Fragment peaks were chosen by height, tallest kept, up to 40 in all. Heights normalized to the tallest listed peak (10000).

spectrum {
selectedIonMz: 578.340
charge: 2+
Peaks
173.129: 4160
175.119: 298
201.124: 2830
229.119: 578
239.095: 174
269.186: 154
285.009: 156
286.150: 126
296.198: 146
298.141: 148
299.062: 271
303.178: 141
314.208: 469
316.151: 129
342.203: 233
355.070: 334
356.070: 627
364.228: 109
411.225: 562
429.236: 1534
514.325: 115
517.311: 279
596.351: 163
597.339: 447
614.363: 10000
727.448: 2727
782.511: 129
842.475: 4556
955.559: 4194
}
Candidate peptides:
1. SIIDIPTIQR	firm
Mods: none | Elemental formula: C51H90N14O16 | From protein: 27 kDa hemolymph protein-like (LOC113502735, A0A7E5WJ87) | Location: 58-67 | Measured neutral mass: 1154.665 Da | Stretches of unproven order: S1-I2, T7-I8
Identified fragments: y1 = 175.119, y2 = 303.178, y4 = 517.311, y5 = 614.363, y6 = 727.448, y6^2+ = 364.228, y7 = 842.475, y8 = 955.559, b2 = 201.124, b3 = 314.208, b4 = 429.236, y2-17 = 286.150, y5-18 = 596.351, y5-17 = 597.339, b3-18 = 296.198, b4-18 = 411.225, a2 = 173.129, internal ID = 229.119, internal IID = 342.203

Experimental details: The study's record names Spodoptera frugiperda and Trichoplusia ni. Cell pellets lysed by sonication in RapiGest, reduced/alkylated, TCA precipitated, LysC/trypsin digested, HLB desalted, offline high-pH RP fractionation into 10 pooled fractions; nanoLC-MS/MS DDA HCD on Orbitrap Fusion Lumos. Conditions of this sample: strain: High Five; material: cells; extract: tryptic peptides, high pH reversed-phase prefractionated; method: MaxQuant Andromeda peak list, HCD FTMS. Digestion protease: trypsin. Fragment m/z values are singly charged equivalents where a charge could be assigned, and as recorded otherwise.